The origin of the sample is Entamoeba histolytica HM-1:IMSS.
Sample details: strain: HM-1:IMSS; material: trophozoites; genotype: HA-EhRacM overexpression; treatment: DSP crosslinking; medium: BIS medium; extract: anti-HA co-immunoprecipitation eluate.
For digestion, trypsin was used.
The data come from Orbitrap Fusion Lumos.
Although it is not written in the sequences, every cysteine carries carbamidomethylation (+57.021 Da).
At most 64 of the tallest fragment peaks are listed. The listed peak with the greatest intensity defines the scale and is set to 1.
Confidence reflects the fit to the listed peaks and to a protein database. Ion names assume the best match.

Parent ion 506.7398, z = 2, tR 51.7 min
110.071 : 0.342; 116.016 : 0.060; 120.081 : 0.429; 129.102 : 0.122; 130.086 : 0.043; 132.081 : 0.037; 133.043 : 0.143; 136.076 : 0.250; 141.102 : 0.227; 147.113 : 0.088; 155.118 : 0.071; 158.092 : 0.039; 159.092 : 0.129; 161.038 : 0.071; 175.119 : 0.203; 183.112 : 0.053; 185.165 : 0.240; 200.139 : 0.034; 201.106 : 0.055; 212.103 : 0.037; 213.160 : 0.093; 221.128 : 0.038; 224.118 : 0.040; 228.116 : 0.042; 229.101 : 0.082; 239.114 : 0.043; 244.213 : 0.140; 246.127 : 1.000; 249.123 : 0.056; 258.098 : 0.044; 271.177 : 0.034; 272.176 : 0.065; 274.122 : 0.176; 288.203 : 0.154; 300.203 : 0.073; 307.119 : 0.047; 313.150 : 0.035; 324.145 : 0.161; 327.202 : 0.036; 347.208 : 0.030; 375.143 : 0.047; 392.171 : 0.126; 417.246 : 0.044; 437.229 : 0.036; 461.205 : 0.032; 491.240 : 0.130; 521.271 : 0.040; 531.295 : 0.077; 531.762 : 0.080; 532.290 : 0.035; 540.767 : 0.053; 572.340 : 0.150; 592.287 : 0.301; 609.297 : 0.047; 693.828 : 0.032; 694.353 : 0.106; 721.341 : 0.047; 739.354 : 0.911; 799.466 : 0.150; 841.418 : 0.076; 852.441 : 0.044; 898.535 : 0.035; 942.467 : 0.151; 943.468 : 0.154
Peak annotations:
- y1, 175.119
- y3, 392.171
- y4, 491.240
- y5, 592.287
- y6, 739.354
- y7, 852.441
- b2, 274.122
- y1-NH3, 158.092
- y3-NH3, 375.143
- y6-H2O, 721.341
- a1, 133.043
- internal FT-CO, 221.128
- internal FT, 249.123
- immonium F, 120.081
Peptide: CIFTVGCR - 99%
Error: +2.0 ppm
Matched intensity: 34%
Bonds covered: 6 of 7
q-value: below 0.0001
Organism: Entamoeba histolytica
Measured neutral mass: 1011.465 Da